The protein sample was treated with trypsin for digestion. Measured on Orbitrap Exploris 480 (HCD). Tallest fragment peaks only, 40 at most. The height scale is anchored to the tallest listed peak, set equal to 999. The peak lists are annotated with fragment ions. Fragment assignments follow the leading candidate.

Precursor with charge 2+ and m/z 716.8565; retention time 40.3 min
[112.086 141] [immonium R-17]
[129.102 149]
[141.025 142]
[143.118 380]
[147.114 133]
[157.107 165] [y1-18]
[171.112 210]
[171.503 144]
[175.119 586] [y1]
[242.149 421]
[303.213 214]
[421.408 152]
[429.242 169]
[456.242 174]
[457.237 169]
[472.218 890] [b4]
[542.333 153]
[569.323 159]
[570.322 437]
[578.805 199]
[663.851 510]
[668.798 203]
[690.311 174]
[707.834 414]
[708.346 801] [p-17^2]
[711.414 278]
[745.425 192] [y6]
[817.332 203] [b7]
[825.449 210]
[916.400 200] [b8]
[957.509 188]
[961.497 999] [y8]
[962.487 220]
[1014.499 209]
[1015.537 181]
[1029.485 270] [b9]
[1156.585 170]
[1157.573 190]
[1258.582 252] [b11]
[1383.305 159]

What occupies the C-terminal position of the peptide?
Residue: arginine (R).

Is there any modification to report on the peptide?
Nope.

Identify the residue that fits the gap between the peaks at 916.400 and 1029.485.
Delta = 113.085; match: leucine or isoleucine (L/I) (residue mass 113.084).

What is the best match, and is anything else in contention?
  RAEDSEEVIQTR 0.99